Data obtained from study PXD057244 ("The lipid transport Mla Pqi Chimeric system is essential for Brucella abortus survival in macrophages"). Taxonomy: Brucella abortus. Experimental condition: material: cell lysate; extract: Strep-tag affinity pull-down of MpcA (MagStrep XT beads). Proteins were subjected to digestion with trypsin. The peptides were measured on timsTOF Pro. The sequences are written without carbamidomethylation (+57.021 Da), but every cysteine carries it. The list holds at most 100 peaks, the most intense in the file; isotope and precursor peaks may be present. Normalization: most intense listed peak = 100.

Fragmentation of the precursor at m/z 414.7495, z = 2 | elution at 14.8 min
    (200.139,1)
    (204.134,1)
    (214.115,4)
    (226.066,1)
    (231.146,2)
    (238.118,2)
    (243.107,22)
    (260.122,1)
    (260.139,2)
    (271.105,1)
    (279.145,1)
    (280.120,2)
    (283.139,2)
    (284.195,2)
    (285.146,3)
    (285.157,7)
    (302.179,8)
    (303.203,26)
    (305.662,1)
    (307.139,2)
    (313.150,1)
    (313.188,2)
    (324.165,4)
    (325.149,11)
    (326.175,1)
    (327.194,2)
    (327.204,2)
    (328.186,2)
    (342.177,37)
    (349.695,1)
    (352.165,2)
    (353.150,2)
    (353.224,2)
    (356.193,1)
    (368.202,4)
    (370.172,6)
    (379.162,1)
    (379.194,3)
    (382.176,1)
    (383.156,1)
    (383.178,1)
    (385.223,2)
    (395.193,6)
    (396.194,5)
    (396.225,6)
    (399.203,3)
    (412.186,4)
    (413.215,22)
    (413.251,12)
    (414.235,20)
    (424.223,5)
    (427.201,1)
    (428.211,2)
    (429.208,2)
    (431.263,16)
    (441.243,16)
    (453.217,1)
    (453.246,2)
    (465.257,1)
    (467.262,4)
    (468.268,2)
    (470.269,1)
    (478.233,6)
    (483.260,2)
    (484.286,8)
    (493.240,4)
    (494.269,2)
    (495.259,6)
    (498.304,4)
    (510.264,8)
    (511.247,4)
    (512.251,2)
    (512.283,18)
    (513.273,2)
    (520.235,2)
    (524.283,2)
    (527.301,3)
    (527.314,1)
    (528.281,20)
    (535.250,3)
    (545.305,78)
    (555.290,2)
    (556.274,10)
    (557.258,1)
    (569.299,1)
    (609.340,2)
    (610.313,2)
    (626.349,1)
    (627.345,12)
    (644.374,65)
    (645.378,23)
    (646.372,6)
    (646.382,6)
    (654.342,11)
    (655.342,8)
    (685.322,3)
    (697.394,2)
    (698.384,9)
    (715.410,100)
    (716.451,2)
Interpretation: LAVNQVGK
Posterior probability: 99%
Lower-ranked matches: none close
Modifications: none | Elemental formula: C36H65N11O11 | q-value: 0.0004 | Protein: ATP synthase subunit alpha (atpA, Q57B86) | Position in protein: 456-463 | Protein's organism: Brucella abortus | Observed mass: 827.484 Da
Matched peaks: 204.134 -> y2; 243.107 -> internal NQ; 284.195 -> b3; 285.157 -> internal AVN; 303.203 -> y3; 342.177 -> internal VNQ; 349.695 -> y7-NH3++; 413.215 -> internal AVNQ; 413.251 -> y4-H2O; 431.263 -> y4; 441.243 -> internal VNQV; 528.281 -> y5-NH3; 545.305 -> y5; 627.345 -> y6-NH3; 644.374 -> y6; 645.378 -> y6 M+1; 646.382 -> y6 M+2; 698.384 -> y7-NH3; 715.410 -> y7